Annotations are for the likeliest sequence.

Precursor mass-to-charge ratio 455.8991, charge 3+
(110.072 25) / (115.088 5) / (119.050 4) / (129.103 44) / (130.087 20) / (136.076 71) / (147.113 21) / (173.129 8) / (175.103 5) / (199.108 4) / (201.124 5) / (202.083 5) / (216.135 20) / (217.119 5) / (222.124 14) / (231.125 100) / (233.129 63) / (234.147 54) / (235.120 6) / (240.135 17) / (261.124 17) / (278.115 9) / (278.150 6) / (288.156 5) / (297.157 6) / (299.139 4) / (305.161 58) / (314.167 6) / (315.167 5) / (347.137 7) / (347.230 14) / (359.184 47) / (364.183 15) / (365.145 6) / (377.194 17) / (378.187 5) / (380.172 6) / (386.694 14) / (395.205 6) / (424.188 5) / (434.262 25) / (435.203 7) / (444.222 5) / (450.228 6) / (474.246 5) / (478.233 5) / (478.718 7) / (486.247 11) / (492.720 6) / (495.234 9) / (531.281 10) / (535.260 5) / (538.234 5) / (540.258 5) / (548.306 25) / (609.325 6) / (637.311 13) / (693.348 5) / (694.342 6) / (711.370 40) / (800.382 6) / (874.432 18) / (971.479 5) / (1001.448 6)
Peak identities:
ion	m/z
Y immonium	136.08
int(PY-CO)	233.13
y2	234.15
y1-H2O	129.10
y6	711.37
H immonium	110.07
y5	548.31
y4	434.26
y1	147.11
y1-NH3	130.09
y2-H2O	216.14
y7	874.43
int(PY)	261.12
b3-H2O	377.19
b2-H2O	240.14
y3	347.23
b5-H2O	637.31
y8++	486.25
y5-NH3	531.28
int(YN)	278.12
int(SI-CO)	173.13
int(YNS-H2O)	347.14
int(HP)	235.12
b6-H2O	800.38
precursor-NH3+++	450.23
int(NSI-H2O)	297.16
int(YNS)	365.15
b8-H2O	1001.45
y6-NH3	694.34
b3	395.21
y8	971.48
b4-H2O	474.25
int(SI)	201.12
int(SIS)	288.16
int(NS)	202.08
int(PYY)	424.19
int(NSI)	315.17
int(PYYN)	538.23
int(YNSI)	478.23
y2-NH3	217.12
Possible peptides:
- EKHPYYNSISK (almost certain)
Precursor mass error: +2.2 ppm
Intensity explained: 65%
Bonds covered: 8 of 10
Protein: Phosphoglycerate mutase 2 (PGAM2, P15259)
Residues: 128-138
Taxon: Homo sapiens
Residues the ladder does not order: E1-H3

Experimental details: This one is from Homo sapiens. Fragmentation was done with HCD.